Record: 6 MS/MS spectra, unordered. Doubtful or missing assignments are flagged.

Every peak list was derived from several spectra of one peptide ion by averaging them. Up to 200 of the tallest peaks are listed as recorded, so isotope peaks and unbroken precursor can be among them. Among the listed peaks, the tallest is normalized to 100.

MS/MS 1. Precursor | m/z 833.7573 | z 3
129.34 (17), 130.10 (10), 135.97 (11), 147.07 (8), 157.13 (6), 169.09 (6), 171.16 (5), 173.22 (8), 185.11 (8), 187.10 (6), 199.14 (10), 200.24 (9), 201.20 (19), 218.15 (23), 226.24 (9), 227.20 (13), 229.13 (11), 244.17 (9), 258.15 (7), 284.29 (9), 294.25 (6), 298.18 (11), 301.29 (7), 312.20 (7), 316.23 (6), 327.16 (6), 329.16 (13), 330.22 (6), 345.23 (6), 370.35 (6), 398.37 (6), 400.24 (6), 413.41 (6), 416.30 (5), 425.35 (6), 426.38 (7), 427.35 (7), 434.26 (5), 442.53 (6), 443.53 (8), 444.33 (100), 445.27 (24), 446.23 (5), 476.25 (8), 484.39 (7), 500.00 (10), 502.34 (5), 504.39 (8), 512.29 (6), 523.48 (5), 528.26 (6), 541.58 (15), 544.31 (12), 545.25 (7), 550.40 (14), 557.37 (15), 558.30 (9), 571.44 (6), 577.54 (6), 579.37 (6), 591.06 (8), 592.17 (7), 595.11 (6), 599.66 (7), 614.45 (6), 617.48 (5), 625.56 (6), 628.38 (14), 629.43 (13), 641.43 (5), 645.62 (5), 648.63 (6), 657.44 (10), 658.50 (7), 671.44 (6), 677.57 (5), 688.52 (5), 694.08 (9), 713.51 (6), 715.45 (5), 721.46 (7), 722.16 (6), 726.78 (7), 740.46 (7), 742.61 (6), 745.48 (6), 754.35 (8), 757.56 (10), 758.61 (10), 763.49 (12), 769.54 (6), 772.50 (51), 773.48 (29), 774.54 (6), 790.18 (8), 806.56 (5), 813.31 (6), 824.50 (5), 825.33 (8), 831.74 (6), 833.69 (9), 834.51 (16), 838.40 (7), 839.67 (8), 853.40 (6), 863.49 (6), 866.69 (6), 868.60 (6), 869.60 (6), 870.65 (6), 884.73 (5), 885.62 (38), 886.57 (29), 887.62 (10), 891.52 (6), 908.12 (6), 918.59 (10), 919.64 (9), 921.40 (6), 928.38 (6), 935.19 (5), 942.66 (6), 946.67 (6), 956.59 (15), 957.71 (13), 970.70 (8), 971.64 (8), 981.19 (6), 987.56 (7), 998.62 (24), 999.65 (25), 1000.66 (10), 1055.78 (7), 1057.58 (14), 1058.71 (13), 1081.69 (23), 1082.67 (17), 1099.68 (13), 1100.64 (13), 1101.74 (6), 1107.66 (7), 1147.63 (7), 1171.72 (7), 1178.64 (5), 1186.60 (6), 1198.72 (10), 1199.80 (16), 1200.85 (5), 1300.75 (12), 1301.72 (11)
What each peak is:
- 147.07: y1
- 218.15: y2
- 444.33: y4
- 557.37: y5
- 628.38: y6
- 757.56: y7
- 416.30: b4
- 544.31: b5
- 657.44: b6
- 772.50: b7
- 885.62: b8
- 443.53: b8^2+
- 998.62: b9
- 500.00: b9^2+
- 1099.68: b10
- 550.40: b10^2+
- 1198.72: b11
- 201.20: y2-17
- 1081.69: b10-18
- 591.06: b11-18^2+
- 244.17: a2
- 301.29: a3
- 445.27: y4 M+1
- 773.48: b7 M+1
Best candidate: RDGSQLDLLTVNETAQ[Deamidated]EALPEAK
Est. probability: 0.95
Theoretical neutral mass: 2498.2500 Da

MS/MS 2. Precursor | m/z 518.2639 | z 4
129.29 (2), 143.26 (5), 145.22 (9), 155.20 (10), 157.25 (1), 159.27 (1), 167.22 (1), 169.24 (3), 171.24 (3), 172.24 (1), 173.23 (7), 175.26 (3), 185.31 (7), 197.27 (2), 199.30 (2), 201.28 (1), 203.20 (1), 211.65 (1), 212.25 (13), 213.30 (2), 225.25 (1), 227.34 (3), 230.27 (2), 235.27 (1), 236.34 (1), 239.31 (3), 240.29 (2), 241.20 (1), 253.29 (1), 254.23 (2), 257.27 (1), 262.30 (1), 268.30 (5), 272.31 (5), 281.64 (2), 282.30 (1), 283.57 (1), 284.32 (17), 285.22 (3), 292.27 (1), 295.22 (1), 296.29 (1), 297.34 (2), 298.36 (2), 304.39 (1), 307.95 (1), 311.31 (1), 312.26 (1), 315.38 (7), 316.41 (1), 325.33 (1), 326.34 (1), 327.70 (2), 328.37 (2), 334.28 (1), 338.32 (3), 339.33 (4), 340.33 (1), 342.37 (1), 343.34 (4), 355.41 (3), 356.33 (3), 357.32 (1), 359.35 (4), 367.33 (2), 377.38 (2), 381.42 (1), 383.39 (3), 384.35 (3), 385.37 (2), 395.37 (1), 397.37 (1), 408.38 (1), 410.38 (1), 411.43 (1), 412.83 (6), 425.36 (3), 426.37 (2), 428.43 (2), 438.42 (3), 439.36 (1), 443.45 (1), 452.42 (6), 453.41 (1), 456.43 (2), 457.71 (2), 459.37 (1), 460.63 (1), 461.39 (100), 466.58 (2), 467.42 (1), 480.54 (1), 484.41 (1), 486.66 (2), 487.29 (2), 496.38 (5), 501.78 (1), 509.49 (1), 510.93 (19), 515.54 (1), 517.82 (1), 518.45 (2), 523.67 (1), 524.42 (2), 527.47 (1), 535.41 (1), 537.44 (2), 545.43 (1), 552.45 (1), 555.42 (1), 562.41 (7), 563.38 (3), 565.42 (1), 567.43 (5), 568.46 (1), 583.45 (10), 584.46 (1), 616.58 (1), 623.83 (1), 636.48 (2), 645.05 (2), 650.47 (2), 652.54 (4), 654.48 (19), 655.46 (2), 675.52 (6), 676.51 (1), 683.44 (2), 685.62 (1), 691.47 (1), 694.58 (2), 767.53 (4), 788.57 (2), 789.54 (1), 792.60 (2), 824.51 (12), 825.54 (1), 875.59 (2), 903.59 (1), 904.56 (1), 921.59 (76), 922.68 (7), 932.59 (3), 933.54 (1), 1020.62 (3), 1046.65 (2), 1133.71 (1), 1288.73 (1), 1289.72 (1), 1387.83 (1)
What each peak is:
- 425.36: y3
- 562.41: y4
- 675.52: y5
- 338.32: y5^2+
- 788.57: y6
- 438.42: y7^2+
- 932.59: y8
- 563.38: y4 M+1
- 676.51: y5 M+1
- 789.54: y6 M+1
- 933.54: y8 M+1
Best candidate: MAFHPVVGGGANGSIIHYSR
Est. probability: 0.90
Theoretical neutral mass: 2069.0265 Da

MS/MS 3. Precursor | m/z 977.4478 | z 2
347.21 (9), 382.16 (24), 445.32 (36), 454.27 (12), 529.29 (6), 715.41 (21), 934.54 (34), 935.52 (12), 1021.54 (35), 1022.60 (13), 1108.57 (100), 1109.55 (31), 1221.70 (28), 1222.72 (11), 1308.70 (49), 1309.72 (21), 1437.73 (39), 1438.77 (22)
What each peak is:
- 445.32: y4
- 934.54: y9
- 1021.54: y10
- 1108.57: y11
- 1221.70: y12
- 1308.70: y13
- 1437.73: y14
- 347.21: b4
- 715.41: b8-18
- 935.52: y9 M+1
- 1022.60: y10 M+1
- 1109.55: y11 M+1
- 1222.72: y12 M+1
- 1309.72: y13 M+1
- 1438.77: y14 M+1
Best candidate: N[Deamidated]GSSAVESISSGSTEDALNK
Est. probability: 0.90
Theoretical neutral mass: 1952.8811 Da

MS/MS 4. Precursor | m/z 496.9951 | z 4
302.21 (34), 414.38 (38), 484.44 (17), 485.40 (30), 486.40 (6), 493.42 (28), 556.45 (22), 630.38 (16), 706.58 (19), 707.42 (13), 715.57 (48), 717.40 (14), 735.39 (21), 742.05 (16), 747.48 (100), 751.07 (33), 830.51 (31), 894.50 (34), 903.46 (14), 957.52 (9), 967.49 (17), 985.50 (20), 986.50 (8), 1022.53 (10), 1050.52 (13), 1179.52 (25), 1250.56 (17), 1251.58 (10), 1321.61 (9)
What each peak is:
- 414.38: y4
- 485.40: y5
- 556.45: y6
- 903.46: y9
- 630.38: b5
- 985.50: b8
- 493.42: b8^2+
- 715.57: b12^2+
- 751.07: b13^2+
- 830.51: b7-18
- 967.49: b8-18
- 484.44: b8-18^2+
- 706.58: b12-18^2+
- 742.05: b13-18^2+
- 957.52: a8
- 486.40: y5 M+1
- 986.50: b8 M+1
Best candidate: LHSEYMSHPAFEAALPGK
Est. probability: 0.90
Theoretical neutral mass: 1983.9513 Da

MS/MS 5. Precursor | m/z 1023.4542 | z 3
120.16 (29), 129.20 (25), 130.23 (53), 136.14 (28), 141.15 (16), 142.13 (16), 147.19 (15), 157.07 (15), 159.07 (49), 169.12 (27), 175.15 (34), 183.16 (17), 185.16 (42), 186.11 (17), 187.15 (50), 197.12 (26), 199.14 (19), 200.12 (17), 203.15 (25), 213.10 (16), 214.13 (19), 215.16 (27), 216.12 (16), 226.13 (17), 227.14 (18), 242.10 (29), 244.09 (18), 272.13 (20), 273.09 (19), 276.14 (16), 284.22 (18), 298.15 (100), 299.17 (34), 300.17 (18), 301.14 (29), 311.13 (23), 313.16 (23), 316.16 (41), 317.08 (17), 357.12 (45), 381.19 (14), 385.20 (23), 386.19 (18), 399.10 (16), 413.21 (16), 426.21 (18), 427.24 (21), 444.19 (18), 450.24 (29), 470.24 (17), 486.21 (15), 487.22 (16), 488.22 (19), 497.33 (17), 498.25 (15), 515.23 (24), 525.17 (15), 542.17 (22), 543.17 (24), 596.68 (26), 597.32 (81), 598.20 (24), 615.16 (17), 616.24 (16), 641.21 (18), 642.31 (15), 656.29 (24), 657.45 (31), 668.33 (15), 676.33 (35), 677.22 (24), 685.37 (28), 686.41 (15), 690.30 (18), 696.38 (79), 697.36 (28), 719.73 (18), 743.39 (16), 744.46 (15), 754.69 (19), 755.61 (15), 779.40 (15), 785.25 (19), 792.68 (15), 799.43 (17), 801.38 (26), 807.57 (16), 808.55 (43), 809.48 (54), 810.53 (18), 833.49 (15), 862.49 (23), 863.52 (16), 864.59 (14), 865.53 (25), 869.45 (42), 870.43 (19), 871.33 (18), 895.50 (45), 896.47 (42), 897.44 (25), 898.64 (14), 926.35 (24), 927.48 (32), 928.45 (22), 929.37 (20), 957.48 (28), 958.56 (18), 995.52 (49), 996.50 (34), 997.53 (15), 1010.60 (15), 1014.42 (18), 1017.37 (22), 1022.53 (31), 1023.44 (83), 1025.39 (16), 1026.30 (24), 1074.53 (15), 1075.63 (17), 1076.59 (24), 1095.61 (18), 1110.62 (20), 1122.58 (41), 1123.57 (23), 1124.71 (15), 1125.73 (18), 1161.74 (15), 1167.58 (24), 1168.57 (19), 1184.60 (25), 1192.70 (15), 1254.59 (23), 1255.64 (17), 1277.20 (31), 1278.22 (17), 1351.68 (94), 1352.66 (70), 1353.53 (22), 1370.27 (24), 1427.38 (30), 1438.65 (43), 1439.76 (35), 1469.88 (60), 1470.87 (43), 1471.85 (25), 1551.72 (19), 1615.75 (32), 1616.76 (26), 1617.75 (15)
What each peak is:
- 175.15: y1
- 276.14: y2
- 450.24: y4
- 597.32: y5
- 696.38: y6
- 809.48: y7
- 995.52: y8
- 1110.62: y9
- 1167.58: y10
- 1254.59: y11
- 1351.68: y12
- 676.33: y12^2+
- 1438.65: y13
- 957.48: y16^2+
- 1076.59: y18^2+
- 1184.60: y20^2+
- 215.16: b2
- 515.23: b5
- 197.12: b2-18
- 187.15: a2
- 487.22: a5
- 120.16: Imm-F
- 159.07: Imm-W
- 598.20: y5 M+1
- 697.36: y6 M+1
- 810.53: y7 M+1
- 996.50: y8 M+1
- 1168.57: y10 M+1
- 1255.64: y11 M+1
- 1352.66: y12 M+1
- 1439.76: y13 M+1
Best candidate: LTNGEWTDTHC[Carbamidomethyl]Q[Deamidated]WSPSGDWIVFSSTR
Est. probability: 0.98
Theoretical neutral mass: 3067.3406 Da

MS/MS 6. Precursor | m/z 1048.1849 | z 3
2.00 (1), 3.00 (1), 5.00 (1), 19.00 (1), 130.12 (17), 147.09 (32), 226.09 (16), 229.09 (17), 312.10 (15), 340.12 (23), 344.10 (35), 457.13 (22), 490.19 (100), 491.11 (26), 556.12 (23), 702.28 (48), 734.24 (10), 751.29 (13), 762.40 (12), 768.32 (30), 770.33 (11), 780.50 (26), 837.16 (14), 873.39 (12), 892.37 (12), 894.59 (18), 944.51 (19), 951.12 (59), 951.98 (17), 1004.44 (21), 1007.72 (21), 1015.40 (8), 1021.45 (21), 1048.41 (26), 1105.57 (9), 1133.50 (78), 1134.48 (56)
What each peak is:
- 147.09: y1
- 490.19: y4
- 702.28: y6
- 873.39: y8
- 944.51: y9
- 1015.40: y10
- 762.40: b6
- 1004.44: b8
- 1133.50: b9
- 837.16: b14^2+
- 951.12: b16^2+
- 229.09: y2-17
- 1105.57: a9
- 491.11: y4 M+1
- 1134.48: b9 M+1
Best candidate: LPLWHDELEPQN[Deamidated]SLLDILAAGNPDPM[Oxidation]VQ
Est. probability: 0.50
Alternatives: LPLWHDELEPQ[Deamidated]NSLLDILAAGNPDPM[Oxidation]VQ (0.40)

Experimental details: The sample was taken from Zea mays. Spectra were acquired by HCD fragmentation. Low-resolution MS/MS; allow 0.5 m/z on fragment masses.